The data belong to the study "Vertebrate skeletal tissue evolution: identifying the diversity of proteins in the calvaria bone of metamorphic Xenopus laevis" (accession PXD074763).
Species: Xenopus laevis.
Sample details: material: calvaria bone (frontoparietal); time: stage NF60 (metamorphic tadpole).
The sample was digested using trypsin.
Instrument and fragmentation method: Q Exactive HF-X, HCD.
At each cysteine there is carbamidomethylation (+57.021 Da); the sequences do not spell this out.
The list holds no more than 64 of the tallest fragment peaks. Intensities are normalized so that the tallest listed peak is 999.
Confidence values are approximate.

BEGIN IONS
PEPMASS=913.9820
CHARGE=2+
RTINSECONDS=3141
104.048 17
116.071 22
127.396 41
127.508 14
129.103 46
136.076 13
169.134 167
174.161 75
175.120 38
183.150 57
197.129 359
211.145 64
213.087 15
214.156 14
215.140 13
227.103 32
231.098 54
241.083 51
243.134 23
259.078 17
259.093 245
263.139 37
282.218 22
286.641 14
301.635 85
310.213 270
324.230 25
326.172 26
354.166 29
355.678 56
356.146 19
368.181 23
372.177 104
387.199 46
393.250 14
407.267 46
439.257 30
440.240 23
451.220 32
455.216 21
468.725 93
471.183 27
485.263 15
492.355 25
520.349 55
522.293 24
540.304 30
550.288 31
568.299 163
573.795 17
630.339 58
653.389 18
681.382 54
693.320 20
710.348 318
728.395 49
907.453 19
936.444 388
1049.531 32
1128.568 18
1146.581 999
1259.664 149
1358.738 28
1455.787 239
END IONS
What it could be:
1) EEIPVLPIPEPPEPDR [0.99]
Modified residues: none | Molecular formula: C83H131N19O27 | Monoisotopic mass: 1825.9462 Da | Cleavages seen: 10 of 15 | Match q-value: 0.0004 | Taxon: Xenopus laevis | Observed mass: 1825.949 Da | Stretches of unproven order: P9-E10, P11-E13, P14-D15
Fragment annotation: 1146.581 (y10); 936.444 (y8); 197.129 (internal-PV); 710.348 (y6); 310.213 (internal-IPV); 259.093 (b2); 1455.787 (y13); 169.134 (internal-PV-CO); 568.299 (b5); 1259.664 (y11); 372.177 (b3); 468.725 (y8²⁺); 211.145 (internal-IP); 630.339 (y11²⁺); 183.150 (internal-IP-CO); 520.349 (internal-PVLPI); 231.098 (a2); 681.382 (b6); 241.083 (b2-H2O); 728.395 (y13²⁺); 407.267 (internal-PVLP); 387.199 (y3); 175.120 (y1); 451.220 (b4-H2O); 227.103 (internal-PE); 1049.531 (y9); 550.288 (b5-H2O); 439.257 (internal-EIPV); 540.304 (a5); 354.166 (b3-H2O); 1358.738 (y12); 324.230 (internal-LPI); 243.134 (internal-EI); 693.320 (y6-NH3); 653.389 (a6); 1128.568 (y10-H2O); 573.795 (y10²⁺); 213.087 (internal-PD); 215.140 (internal-EI-CO)